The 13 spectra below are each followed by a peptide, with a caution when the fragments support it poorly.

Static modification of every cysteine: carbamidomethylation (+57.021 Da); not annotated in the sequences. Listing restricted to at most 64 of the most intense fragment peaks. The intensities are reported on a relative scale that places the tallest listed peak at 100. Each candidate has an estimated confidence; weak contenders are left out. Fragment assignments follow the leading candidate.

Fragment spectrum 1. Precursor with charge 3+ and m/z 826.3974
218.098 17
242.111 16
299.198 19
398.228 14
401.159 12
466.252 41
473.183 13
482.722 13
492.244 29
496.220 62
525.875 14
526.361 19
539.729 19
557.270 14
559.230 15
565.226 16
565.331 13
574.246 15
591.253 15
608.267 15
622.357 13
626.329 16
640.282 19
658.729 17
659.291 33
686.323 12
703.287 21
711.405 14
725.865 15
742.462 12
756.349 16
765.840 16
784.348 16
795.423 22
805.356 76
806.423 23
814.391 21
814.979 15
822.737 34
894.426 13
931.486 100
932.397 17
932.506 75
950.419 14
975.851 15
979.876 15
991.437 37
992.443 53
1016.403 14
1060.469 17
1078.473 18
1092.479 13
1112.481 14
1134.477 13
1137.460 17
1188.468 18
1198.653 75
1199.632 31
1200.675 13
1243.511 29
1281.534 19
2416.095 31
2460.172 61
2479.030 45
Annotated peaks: 466.252: y8^2, 492.244: y4, 496.220: b8^2, 559.230: b5, 574.246: b10-H2O^2, 640.282: b11^2, 805.356: b7, 931.486: y8, 991.437: b8, 1060.469: b9-H2O, 1078.473: b9, 1198.653: y11
Peptide: HGSYNVFWSSNPGLPQLTDMVK (prob. 0.90)

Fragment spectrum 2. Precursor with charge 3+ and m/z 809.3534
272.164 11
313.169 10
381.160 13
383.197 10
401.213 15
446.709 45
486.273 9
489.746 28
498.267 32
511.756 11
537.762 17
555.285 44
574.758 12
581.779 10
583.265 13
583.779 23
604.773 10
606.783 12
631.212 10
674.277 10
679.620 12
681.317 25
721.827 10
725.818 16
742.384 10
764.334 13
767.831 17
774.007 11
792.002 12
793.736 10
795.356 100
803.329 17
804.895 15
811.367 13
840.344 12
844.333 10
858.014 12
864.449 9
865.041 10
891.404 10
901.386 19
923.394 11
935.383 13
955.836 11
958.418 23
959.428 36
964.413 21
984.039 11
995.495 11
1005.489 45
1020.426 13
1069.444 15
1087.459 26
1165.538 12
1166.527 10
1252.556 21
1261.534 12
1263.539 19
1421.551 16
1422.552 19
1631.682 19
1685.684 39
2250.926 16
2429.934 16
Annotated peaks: 383.197: y3-H2O, 401.213: y3, 446.709: b8^2, 498.267: y4, 555.285: y5, 574.758: b10-NH3^2, 583.265: b10^2, 674.277: internal-PLCSSE, 681.317: b6, 725.818: b13-H2O^2, 767.831: y13^2, 795.356: b7, 901.386: y7, 958.418: y8, 1005.489: b9, 1069.444: y9-H2O, 1087.459: y9, 1165.538: b10, 1252.556: b11, 1261.534: y11, 1421.551: y12, 1422.552: y12 M+1, 1631.682: y14, 1685.684: b15
Peptide: AVNHVCNPLCSSEGCWGPEPR (prob. 0.99)

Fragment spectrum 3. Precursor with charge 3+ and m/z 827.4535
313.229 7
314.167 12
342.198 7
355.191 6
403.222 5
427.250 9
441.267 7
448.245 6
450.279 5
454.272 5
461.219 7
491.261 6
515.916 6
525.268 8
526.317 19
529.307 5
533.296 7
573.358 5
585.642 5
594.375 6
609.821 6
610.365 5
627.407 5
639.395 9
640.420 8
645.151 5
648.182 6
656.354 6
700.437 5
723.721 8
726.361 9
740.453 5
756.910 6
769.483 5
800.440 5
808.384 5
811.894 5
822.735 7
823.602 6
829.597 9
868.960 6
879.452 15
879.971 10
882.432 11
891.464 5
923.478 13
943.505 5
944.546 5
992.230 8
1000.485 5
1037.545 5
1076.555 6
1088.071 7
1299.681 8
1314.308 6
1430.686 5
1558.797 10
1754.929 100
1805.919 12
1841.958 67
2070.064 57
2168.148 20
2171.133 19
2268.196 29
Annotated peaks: 314.167: internal-VVD, 427.250: internal-VVDI, 526.317: b5, 639.395: b6, 868.960: y18-H2O^2, 1076.555: y22-NH3^2, 1299.681: y13, 1558.797: y16, 1754.929: y18, 1841.958: y19, 2070.064: y21, 2268.196: y23
Peptide: LVVVDISPVGTTPGSHIGAFIAAMK (prob. 0.90)

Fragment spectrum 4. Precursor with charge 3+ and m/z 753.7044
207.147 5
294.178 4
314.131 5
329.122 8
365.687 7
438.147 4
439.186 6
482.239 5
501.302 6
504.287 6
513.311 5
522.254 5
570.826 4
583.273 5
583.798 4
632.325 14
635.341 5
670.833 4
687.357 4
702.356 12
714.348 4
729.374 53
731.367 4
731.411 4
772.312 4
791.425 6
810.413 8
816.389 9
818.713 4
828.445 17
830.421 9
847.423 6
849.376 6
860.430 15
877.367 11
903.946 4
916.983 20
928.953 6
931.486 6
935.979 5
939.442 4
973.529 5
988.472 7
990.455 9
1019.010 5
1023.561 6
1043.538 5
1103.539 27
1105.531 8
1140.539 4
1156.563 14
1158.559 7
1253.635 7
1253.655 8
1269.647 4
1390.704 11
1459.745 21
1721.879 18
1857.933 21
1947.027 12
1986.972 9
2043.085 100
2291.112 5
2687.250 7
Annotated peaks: 439.186: b8^2, 583.273: internal-PEENI, 632.325: y5, 729.374: y6, 828.445: y7, 847.423: y15^2, 849.376: a8, 877.367: b8, 928.953: y16^2, 988.472: y8, 990.455: b9, 1103.539: b10, 1156.563: y10, 1269.647: y11
Peptide: SSVEYSSHILPACVPEENIK (prob. 0.90)

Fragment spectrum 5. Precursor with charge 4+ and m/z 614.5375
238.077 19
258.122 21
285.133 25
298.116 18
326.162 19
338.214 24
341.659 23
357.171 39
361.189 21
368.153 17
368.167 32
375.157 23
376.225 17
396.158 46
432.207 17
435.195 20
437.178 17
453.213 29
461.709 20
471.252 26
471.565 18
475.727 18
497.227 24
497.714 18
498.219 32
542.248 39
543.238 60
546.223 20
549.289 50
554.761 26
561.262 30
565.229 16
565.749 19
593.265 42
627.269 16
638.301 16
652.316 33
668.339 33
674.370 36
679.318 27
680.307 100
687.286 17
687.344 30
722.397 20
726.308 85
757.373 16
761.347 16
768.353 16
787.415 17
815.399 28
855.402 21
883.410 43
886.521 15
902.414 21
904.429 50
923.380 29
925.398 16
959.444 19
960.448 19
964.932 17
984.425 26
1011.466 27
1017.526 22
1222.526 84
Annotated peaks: 258.122: b2-H2O, 432.207: internal-FHF, 453.213: internal-HTVD, 461.709: b7-H2O^2, 497.227: b8-H2O^2, 497.714: b8-NH3^2, 542.248: b4-H2O, 543.238: b4-NH3, 549.289: y5, 668.339: y6-H2O, 679.318: b5-H2O, 680.307: b5-NH3, 768.353: b13-H2O^2, 815.399: y7, 883.410: b6, 902.414: y8, 923.380: b7-NH3, 959.444: y9, 960.448: y9 M+1, 1011.466: b8, 1222.526: b10-NH3
Peptide: QFHFHWGAIDAWGSEHTVDSK (prob. 0.90)

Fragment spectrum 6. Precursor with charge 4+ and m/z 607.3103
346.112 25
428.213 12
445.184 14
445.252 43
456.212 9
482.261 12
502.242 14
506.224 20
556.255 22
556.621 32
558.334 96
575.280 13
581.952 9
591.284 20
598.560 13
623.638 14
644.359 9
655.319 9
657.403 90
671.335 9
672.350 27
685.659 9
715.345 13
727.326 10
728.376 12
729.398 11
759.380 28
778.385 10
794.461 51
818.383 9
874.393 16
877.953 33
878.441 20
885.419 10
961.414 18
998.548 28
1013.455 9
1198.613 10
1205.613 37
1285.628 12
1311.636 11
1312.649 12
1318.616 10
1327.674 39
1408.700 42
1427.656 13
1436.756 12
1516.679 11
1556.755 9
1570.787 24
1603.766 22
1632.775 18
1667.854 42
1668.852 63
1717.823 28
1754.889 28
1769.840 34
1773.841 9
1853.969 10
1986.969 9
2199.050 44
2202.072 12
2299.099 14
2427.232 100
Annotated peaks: 428.213: internal-SPDK, 445.184: internal-VCNA, 445.252: y4, 502.242: b4, 556.255: b5-NH3, 556.621: y15^3, 558.334: y5, 623.638: b17^3, 644.359: a6, 655.319: b6-NH3, 657.403: y6, 672.350: b6, 728.376: y13^2, 759.380: b7, 794.461: y7, 877.953: y16^2, 885.419: b16^2, 998.548: y9, 1327.674: y12, 1570.787: y14, 1632.775: b15, 1667.854: y15, 1668.852: y15 M+1, 1754.889: y16, 1769.840: b16, 1853.969: y17, 2199.050: y20
Peptide: KVCNAVSPDKDVDGFHVINVGR (prob. 0.99)

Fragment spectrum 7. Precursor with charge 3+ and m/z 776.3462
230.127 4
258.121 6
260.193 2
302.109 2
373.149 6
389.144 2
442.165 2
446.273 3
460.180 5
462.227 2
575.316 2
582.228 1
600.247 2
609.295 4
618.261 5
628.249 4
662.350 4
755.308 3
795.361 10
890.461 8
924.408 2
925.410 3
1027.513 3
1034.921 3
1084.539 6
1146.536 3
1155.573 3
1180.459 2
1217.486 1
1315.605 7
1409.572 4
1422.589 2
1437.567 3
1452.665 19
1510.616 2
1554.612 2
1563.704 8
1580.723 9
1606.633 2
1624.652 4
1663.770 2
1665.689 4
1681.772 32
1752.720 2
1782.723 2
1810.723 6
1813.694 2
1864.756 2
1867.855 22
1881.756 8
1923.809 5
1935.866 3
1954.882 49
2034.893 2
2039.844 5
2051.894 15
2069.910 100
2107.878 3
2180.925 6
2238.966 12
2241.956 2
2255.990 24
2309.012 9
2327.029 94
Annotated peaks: 230.127: a2, 258.121: b2, 260.193: y2, 373.149: b3, 389.144: internal-WDS, 442.165: b4-H2O, 446.273: y3, 460.180: b4, 575.316: y4, 628.249: b5-H2O, 662.350: y5, 890.461: y7, 1027.513: y8, 1084.539: y9, 1155.573: y10, 1315.605: y11, 1409.572: a12, 1437.567: b12, 1452.665: y12, 1563.704: y13-NH3, 1580.723: y13, 1663.770: y14-H2O, 1665.689: b14, 1681.772: y14, 1752.720: b15, 1867.855: y15, 1881.756: b16, 1954.882: y16, 2051.894: y17-H2O, 2069.910: y17, 2180.925: b18, 2238.966: y18-NH3, 2255.990: y18, 2327.029: p
Peptide: AWDSWTQHCAGHDLSEWLK (prob. 0.99)

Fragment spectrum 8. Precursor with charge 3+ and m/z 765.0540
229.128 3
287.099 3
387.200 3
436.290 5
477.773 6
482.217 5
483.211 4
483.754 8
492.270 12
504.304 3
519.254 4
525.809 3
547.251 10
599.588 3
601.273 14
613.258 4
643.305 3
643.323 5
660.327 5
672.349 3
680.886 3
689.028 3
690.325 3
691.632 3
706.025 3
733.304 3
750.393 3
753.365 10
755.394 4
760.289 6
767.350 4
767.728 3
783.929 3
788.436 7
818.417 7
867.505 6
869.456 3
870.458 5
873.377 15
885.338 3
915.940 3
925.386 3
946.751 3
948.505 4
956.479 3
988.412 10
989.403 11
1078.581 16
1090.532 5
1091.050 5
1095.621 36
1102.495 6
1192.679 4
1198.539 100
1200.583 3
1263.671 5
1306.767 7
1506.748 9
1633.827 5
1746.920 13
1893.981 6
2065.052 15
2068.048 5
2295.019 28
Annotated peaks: 287.099: internal-DGN, 436.290: internal-LKPP, 482.217: y3, 519.254: a5, 547.251: b5, 613.258: y4, 643.305: b6-NH3, 660.327: b6, 753.365: y12^2, 760.289: y5, 788.436: b7, 873.377: y6, 988.412: y7, 1078.581: b10-NH3, 1090.532: y18^2, 1095.621: b10, 1192.679: b11, 1198.539: y9, 1633.827: y13, 1746.920: y14, 1893.981: y15, 2065.052: y17
Peptide: LDGNFLKPPIPLDLM[Oxidation]MCFR (prob. 0.95)

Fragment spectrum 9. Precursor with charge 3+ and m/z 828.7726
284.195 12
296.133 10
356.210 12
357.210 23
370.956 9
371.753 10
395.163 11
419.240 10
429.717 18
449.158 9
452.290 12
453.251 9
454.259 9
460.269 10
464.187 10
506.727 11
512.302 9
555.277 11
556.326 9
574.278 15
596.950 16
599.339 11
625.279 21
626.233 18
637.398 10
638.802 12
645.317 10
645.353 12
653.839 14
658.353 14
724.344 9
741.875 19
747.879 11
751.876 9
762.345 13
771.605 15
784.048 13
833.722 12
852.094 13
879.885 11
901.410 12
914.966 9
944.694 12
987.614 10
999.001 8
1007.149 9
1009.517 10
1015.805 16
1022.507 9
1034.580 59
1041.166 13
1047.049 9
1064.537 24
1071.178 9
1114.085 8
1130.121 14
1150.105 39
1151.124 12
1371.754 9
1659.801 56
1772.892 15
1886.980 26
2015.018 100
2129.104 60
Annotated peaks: 284.195: internal-AVL, 357.210: b4, 452.290: b5-H2O, 599.339: b6, 741.875: y13-NH3^2, 999.001: y17-H2O^2, 1034.580: y9, 1064.537: y18^2, 1114.085: y19^2, 1659.801: y14, 1772.892: y15, 2015.018: y17
Peptide: SVAVLELICDVHNPGQDLVIHR (prob. 0.90)

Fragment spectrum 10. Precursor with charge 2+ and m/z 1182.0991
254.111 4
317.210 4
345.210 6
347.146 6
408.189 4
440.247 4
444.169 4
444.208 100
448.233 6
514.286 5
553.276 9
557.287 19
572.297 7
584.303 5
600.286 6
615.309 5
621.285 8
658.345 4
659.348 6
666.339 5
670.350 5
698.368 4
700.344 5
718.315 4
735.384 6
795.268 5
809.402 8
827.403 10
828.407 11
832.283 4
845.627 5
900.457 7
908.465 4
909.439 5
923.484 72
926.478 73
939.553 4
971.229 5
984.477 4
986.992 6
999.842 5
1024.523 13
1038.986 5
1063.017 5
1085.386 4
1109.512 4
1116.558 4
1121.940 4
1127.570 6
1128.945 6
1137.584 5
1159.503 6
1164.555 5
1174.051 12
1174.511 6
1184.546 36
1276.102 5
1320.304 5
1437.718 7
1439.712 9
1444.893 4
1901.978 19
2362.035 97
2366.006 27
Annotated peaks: 444.208: y5, 553.276: b5-H2O, 557.287: y6, 658.345: y7, 809.402: b7-H2O, 827.403: b7, 908.465: b8-H2O, 909.439: b8-NH3, 923.484: y10, 926.478: b8, 1024.523: y11, 1137.584: b10, 1437.718: y15, 1901.978: b18-H2O
Peptide: EVGWVQQVPNTTTPPATLPSSGP (prob. 0.90)

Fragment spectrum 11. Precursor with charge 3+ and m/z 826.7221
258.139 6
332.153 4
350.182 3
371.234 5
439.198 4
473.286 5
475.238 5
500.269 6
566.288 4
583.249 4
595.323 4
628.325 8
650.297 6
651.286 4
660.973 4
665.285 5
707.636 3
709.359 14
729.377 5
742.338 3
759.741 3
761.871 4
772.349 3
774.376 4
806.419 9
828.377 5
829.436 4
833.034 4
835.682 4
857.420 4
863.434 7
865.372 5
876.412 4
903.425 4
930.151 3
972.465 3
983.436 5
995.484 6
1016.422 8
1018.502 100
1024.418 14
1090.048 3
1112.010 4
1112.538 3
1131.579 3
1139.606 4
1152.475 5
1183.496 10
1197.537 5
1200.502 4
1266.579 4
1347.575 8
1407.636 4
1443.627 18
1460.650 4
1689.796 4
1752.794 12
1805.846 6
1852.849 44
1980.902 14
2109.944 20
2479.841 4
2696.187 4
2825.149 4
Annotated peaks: 566.288: y11^2, 650.297: y6, 665.285: b12-H2O^2, 903.425: y9-H2O, 1016.422: b9, 1018.502: y10, 1131.579: y11, 1183.496: b11-NH3, 1200.502: b11, 1347.575: b12, 1443.627: b13-NH3, 1460.650: b13
Peptide: DEKPETDNSPSFIPSALSGETEK (prob. 0.60)

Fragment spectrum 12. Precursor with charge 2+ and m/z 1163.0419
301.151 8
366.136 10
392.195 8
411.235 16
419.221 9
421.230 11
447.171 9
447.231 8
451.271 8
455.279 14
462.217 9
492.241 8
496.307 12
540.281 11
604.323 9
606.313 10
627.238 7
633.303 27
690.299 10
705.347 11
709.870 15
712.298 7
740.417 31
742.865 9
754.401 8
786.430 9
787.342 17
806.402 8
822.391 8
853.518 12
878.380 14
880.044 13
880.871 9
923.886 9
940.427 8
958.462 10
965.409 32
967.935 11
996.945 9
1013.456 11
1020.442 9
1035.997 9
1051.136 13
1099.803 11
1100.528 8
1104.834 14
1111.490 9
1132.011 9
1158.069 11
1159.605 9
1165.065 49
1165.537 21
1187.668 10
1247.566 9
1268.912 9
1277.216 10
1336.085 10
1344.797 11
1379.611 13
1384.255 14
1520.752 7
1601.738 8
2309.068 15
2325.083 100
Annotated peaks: 447.231: b4, 462.217: y4, 633.303: b5, 787.342: b7-NH3, 878.380: y8, 965.409: y9, 1013.456: y18^2, 1247.566: b11
Peptide: LADFWGNNSEILSGLDMEEGK (prob. 0.90)

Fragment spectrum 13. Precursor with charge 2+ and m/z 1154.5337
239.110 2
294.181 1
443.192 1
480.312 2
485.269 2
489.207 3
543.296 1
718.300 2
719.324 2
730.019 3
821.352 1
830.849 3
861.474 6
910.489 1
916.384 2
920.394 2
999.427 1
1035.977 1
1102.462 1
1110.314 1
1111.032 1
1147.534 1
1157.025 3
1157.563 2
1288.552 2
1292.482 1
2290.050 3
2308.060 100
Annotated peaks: 239.110: b2, 294.181: y2, 489.207: b4, 920.394: b9, 2308.060: p
Peptide: THSYGTAAMGCVYMGTAAALFK (prob. 0.60)

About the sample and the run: The sample comes from Mus musculus. Enzyme used for proteolysis: trypsin. Analysis was carried out on timsTOF Pro. Where isotope peaks gave a fragment's charge, it was converted to its singly charged m/z.